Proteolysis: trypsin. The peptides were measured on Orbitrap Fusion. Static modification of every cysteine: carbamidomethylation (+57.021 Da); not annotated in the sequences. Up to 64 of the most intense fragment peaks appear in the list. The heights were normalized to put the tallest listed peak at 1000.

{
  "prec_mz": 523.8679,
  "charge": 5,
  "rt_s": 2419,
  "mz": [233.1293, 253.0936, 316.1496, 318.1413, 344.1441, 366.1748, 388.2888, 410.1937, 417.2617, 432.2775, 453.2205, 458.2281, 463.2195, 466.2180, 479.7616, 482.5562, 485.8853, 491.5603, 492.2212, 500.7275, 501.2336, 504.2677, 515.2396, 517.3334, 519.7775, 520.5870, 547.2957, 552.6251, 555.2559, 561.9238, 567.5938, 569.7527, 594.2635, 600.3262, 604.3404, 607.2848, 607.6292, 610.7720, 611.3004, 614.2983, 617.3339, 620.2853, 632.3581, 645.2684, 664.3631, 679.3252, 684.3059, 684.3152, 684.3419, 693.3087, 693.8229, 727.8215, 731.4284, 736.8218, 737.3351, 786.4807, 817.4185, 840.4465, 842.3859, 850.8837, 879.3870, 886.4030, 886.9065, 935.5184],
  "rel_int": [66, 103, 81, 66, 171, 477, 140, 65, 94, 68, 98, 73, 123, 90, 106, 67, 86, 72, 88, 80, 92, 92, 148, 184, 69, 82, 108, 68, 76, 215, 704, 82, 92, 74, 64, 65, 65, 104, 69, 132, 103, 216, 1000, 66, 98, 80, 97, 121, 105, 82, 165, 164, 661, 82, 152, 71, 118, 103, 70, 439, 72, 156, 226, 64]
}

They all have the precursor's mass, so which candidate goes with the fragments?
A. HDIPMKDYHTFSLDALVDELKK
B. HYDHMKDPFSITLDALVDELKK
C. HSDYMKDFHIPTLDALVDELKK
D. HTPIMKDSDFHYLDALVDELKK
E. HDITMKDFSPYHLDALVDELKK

A fits best.

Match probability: 99%
Marked peaks: 253.09 b2+, 316.15 internal SLD, 344.14 internal VDE, 366.17 b3+, 388.29 y3+, 410.19 b7-H2O++, 463.22 b4+, 491.56 b12+++, 492.22 b8-NH3++, 500.73 b8++, 501.23 b8++ isotope, 517.33 y4+, 567.59 b14+++, 594.26 b5+, 610.77 b10-H2O++, 632.36 y5+, 684.32 b11-H2O++, 693.31 b11++, 727.82 b12-H2O++, 731.43 y6+, 736.82 b12++, 842.39 b14-NH3++, 850.88 b14++, 886.40 b15++, 886.91 b15++ isotope